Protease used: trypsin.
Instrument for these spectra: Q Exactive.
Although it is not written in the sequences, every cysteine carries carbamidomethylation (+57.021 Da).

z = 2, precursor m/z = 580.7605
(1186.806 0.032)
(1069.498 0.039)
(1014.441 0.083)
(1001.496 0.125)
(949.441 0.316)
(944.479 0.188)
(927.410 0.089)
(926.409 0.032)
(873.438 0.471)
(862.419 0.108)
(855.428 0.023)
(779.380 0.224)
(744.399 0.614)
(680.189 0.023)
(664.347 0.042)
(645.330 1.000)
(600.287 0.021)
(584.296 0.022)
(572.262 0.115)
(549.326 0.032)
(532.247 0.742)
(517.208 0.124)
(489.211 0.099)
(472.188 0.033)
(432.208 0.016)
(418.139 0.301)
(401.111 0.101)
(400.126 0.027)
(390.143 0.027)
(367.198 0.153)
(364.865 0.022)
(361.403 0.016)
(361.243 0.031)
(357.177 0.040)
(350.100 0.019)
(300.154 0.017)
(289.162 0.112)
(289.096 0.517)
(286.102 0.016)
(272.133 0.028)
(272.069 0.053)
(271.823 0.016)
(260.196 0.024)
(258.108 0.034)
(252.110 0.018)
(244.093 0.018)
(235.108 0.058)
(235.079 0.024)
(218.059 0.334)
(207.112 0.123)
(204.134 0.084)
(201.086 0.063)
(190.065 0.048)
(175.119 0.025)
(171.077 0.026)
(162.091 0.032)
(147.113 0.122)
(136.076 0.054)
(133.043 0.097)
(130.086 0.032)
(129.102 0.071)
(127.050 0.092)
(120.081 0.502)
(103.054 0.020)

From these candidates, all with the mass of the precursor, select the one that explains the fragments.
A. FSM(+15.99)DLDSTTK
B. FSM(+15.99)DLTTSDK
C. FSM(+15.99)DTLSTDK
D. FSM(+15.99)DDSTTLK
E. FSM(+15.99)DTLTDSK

The peptide is FSM(+15.99)DDSTTLK (D). The b and y ions that match come to 5 for A, 5 for B, 5 for C, 8 for D and 5 for E.

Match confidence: 99%
Fragment annotation: {"120.081": "Imm-F", "949.441": "y9-CH4SO", "779.380": "y7", "207.112": "a2", "147.113": "y1", "862.419": "y8-CH4SO", "129.102": "y1-H2O", "235.108": "b2", "664.347": "y6", "926.409": "y8", "549.326": "y5", "130.086": "y1-NH3", "361.243": "y3", "260.196": "y2"}
Apparently also in the isolation window: CGAEVLGGENR [z=2] - y1 175.119, b2 218.059, b3 289.096, y2 289.162, b4 418.139, b5 517.208, y5 532.247, y6 645.330, y7 744.399, y8 873.438, y9 944.479, y10 1001.496